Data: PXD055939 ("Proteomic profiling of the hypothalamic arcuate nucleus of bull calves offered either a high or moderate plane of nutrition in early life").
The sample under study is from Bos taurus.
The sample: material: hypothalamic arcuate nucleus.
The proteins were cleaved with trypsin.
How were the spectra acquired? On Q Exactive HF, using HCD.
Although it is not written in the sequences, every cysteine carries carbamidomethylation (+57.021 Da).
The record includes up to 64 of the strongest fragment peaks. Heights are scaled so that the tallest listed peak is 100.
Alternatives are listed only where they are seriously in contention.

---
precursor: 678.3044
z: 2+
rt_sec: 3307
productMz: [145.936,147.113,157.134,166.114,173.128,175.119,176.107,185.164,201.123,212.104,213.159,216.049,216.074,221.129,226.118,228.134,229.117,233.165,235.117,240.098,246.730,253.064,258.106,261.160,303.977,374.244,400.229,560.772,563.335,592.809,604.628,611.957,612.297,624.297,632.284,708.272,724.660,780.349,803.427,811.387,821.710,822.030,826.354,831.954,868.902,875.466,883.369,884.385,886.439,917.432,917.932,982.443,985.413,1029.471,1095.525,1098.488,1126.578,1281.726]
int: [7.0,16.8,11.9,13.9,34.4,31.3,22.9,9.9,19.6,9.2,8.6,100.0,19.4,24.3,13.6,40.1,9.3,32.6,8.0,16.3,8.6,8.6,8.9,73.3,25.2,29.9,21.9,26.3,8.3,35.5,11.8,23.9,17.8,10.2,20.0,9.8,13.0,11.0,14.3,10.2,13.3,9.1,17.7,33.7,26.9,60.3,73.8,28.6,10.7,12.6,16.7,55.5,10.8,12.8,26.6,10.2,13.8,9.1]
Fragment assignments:
147.113 y1
240.098 b2-H2O
258.106 b2
261.160 y2
374.244 y3
985.413 y8
1098.488 y9
Candidates:
#1 EQLSDM[+15.9949]MMLNK, probability 0.40
#2 EQLSDMM[+15.9949]MLNK, probability 0.35
#3 EQLSDMMM[+15.9949]LNK, probability 0.15
Organism: Bos taurus